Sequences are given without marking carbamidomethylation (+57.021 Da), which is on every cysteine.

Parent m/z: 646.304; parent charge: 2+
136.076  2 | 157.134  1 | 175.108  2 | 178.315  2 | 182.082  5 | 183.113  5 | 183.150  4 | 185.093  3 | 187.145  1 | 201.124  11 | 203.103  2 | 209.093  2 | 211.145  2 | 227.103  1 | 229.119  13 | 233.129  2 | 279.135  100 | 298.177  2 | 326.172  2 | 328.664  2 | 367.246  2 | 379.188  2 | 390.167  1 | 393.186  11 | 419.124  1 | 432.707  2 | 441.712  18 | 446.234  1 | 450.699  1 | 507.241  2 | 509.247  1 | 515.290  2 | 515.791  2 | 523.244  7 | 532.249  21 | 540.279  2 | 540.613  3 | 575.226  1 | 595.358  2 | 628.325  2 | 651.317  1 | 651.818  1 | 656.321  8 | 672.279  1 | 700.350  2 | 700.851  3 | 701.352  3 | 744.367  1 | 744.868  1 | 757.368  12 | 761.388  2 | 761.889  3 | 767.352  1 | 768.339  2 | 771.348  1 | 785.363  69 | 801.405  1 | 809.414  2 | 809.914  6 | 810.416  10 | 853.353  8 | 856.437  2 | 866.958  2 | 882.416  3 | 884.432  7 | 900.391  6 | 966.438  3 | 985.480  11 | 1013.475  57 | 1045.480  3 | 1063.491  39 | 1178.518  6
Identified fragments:
ion	m/z
y2	279.135
int(PIRCEE)	785.363
b8	1013.475
y8	1063.491
y8^2	532.249
b2	229.119
a8	985.480
a2	201.124
y6	853.353
int(PIRCE)	656.321
y8-H2O^2	523.244
b7	884.432
y9	1178.518
y1	182.082
int(PI-CO)	183.150
y7	966.438
y8-H2O	1045.480
Imm-Y	136.076
int(PIR)	367.246
b3	326.172
b5	595.358
a7	856.437
b8^2	507.241
int(EP-H2O)	209.093
int(PI)	211.145
y3-H2O	390.167
int(EP)	227.103
int(CEE)	419.124
int(RCEE)	575.226
Possible peptides:
#1 IDPIRCEEPY: very high, 99%
Modified residues: only the fixed ones
Monoisotopic mass: 1290.5914 Da
Cleavages seen: 8 of 9
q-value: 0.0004
Source protein: Fibulin-5 (FBLN5, Q9UBX5)
Taxon: Homo sapiens
Neutral mass: 1290.593 Da
Termini: one end was not made by the enzyme

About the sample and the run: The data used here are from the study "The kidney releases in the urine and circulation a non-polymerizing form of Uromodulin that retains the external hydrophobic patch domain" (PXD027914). Taxon: Homo sapiens. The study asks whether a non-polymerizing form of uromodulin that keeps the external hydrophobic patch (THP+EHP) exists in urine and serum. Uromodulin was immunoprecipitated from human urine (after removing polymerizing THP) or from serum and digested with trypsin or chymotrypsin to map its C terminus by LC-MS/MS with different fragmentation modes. Sample conditions: method: Orbitrap Fusion Lumos, chymotrypsin digest, EThcD. The digest was prepared with chymotrypsin. Fragmentation was carried out by HCD.